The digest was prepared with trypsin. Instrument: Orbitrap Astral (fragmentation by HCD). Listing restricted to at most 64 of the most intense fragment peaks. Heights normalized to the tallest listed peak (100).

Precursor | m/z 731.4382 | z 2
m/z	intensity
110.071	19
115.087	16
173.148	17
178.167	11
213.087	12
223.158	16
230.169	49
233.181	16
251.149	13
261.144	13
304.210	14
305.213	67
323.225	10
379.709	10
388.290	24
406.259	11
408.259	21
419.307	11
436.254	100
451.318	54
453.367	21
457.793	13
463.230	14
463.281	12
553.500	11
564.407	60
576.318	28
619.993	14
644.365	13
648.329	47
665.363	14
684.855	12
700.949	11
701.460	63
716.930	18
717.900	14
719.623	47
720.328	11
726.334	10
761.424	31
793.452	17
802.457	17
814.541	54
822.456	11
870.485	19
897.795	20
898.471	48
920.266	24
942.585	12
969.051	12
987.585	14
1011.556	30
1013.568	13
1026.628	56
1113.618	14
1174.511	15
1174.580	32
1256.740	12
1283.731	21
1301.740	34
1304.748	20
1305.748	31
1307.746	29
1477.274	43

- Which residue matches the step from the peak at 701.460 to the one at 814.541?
  Here the gap is 113.081, a match for leucine or isoleucine (L/I) with its residue mass of 113.084.

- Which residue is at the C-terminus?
  Lysine, i.e. K.

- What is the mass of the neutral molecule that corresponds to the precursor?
  1460.862 Da [(m/z − 1.00728) × 2].

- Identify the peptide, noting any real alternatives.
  {"(+304.21)-MPDLHLK(+304.21)": 0.95}

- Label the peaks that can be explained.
  110.071 [imm(H)]; 305.213 [tag ion]; 408.259 [a1]; 436.254 [b1]; 451.318 [y1]; 463.230 [int(PDLH)]; 564.407 [y2]; 648.329 [b3]; 701.460 [y3]; 761.424 [b4]; 814.541 [y4]; 898.471 [b5]; 1011.556 [b6]; 1026.628 [y6]

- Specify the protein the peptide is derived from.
  Neuroblast differentiation-associated protein AHNAK (AHNAK, Q09666), residues 4119 to 4125.

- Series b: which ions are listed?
  b1, b3, b4, b5 and b6.

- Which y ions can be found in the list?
  y1, y2, y3, y4 and y6.

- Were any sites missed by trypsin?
  No missed cleavages.